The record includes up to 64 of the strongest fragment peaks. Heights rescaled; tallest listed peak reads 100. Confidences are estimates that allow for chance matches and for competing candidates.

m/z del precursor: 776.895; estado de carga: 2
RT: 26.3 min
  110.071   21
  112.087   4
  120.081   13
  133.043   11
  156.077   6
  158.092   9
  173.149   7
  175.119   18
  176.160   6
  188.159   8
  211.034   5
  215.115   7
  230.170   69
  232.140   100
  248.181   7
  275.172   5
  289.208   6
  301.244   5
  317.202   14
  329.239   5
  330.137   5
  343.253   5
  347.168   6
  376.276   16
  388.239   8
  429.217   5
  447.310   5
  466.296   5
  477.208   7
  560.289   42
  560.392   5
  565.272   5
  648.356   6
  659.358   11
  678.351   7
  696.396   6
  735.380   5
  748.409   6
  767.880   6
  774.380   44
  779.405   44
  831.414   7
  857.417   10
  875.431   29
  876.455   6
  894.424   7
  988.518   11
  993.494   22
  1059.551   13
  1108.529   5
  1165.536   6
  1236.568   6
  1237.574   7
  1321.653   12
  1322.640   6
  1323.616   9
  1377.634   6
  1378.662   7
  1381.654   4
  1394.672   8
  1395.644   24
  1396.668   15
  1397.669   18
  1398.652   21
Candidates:
#1 [TMT6plex]-SAGDVDTLAFDGR [very high, 99%]
Molecular formula: C63[13C]4H106N17[15N]O24; Theoretical neutral mass: 1551.7732 Da; Cleavages seen: 12 of 12; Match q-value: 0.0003; Measured neutral mass: 1551.775 Da
Matched peaks: 175.12 is y1, 232.14 is y2, 347.17 is y3, 565.27 is y5, 678.35 is y6, 779.41 is y7, 894.42 is y8, 993.49 is y9, 1108.53 is y10, 1165.54 is y11, 1236.57 is y12, 317.20 is b1, 388.24 is b2, 560.29 is b4, 659.36 is b5, 774.38 is b6, 875.43 is b7, 988.52 is b8, 1059.55 is b9, 1321.65 is b11, 1378.66 is b12, 158.09 is y1-NH3, 215.12 is y2-NH3, 330.14 is y3-NH3, 477.21 is y4-NH3, 857.42 is b7-H2O, 289.21 is a1, 767.88 is parent-H2O²⁺, 112.09 is R-NH3 immonium, 120.08 is F immonium, 230.17 is tag ion, 1237.57 is y12 13C

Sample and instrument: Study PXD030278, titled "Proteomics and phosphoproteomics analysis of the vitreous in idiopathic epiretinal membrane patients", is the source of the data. Source species: Homo sapiens. Recorded for this sample: material: vitreous humor. Protein cleavage by trypsin. Acquisition: HCD on Orbitrap Exploris 480.